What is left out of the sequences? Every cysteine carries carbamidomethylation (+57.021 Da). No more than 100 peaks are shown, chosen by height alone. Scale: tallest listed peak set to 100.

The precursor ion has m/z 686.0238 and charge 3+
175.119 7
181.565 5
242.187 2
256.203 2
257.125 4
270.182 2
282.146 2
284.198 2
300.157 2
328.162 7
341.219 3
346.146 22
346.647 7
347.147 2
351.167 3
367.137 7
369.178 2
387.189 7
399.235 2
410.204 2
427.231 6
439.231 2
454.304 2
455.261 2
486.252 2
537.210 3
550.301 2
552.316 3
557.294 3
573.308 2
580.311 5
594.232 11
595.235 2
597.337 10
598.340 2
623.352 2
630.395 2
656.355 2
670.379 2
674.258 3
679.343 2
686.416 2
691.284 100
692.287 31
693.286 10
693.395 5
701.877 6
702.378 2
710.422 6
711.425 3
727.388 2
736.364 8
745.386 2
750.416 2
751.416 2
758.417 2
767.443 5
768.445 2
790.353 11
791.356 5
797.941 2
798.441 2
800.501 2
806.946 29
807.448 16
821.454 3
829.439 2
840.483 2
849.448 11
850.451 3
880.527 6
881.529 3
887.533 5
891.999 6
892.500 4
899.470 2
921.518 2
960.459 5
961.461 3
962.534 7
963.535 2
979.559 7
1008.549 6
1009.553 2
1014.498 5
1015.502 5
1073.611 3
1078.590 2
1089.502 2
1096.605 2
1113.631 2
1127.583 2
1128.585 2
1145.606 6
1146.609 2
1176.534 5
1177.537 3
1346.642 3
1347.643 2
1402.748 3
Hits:
1. AANAVK[Acetyl]IGISEK[Acetyl]VPGCSDR - 90%
Modified residues: acetylation on K6 and acetylation on K12
Mass error: +3.7 ppm
Share of listed intensity explained: 61%
Bonds covered: 14 of 18
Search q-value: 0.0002
Observed mass: 2055.050 Da
Residues the ladder does not order: A1-N3, C16-D18
Ions assigned:
y1: 175.119
int. VK[Acetyl]-CO: 242.187
int. K[Acetyl]I-CO: 256.203
b3: 257.125
int. VK[Acetyl]: 270.182
int. EK[Acetyl]-H2O: 282.146
int. K[Acetyl]I: 284.198
int. EK[Acetyl]: 300.157
b4: 328.162
int. AVK[Acetyl]: 341.219
y6++: 346.146
y6++ isotope: 346.647
y6++ 2nd isotope: 347.147
int. SEK[Acetyl]-H2O: 369.178
int. SEK[Acetyl]: 387.189
a5: 399.235
b5-NH3: 410.204
b5: 427.231
int. AVK[Acetyl]I: 454.304
int. NAVK[Acetyl]: 455.261
y4: 537.210
b6-NH3: 580.311
y5: 594.232
y5 isotope: 595.235
b6: 597.337
b6 isotope: 598.340
y6-NH3: 674.258
y6: 691.284
y6 isotope: 692.287
y6 2nd isotope: 693.286
b7-NH3: 693.395
b7: 710.422
b7 isotope: 711.425
b8-NH3: 750.416
b8: 767.443
b8 isotope: 768.445
y7: 790.353
y7 isotope: 791.356
b9: 880.527
b9 isotope: 881.529
y8: 960.459
y8 isotope: 961.461
b11-H2O: 1078.590
y9: 1089.502
b11: 1096.605
y10: 1176.534
y10 isotope: 1177.537
y12: 1346.642
y12 isotope: 1347.643

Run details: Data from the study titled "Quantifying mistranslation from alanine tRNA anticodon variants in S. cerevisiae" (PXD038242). The sample was sourced from Saccharomyces cerevisiae. Proteins were digested with trypsin. Which instrument and fragmentation? Orbitrap Eclipse and HCD.